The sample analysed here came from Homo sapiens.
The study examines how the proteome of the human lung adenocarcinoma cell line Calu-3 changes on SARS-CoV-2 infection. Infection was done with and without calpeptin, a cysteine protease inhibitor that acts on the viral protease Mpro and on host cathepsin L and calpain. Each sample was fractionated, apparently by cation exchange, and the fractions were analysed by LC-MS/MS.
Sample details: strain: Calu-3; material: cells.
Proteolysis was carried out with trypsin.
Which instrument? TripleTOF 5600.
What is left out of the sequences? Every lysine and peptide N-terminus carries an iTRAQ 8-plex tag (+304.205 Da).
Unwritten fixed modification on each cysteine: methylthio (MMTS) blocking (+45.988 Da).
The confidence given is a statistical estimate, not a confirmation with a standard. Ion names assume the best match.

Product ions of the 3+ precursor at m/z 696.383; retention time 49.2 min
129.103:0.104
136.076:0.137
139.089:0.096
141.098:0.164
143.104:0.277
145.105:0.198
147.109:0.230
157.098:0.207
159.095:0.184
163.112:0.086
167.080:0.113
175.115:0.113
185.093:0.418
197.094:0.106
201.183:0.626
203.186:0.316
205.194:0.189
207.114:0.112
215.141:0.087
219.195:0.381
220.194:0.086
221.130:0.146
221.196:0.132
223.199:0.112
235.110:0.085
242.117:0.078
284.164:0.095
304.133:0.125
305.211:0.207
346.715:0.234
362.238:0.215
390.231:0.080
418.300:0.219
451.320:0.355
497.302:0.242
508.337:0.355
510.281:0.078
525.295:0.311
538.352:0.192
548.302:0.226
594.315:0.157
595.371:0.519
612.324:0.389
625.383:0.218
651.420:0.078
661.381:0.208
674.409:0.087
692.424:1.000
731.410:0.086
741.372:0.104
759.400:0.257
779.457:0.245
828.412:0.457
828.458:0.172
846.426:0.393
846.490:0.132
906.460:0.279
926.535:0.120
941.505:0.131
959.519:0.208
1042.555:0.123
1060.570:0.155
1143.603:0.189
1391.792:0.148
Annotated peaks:
mz,ion
451.32,y1 +K
508.34,y2 +G
595.37,y3 +S
692.42,y4 +P
346.72,y4++
779.46,y5 +S
390.23,y5++
926.54,y6 +F
362.24,b1 +G
525.30,b2 +Y
612.32,b3 +S
759.40,b4 +F
846.43,b5 +S
959.52,b6 +L
1060.57,b7 +T
674.41,y4-H2O
594.32,b3-H2O
828.41,b5-H2O
941.51,b6-H2O
1042.56,b7-H2O
1143.60,b8-H2O
497.30,a2
157.10,int. SP-CO
167.08,int. SP-H2O
185.09,int. SP
207.11,int. SF-CO
235.11,int. SF
136.08,imm Y
305.21,tag ion
First choice: GYSFSLTTFSPSGK - firm, 99%
Modifications: only the fixed ones; Formula: C82[13C]14H147N21[15N]2O28; Monoisotopic mass: 2086.1196 Da; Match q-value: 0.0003; Organism: Homo sapiens; Residues the ladder does not order: none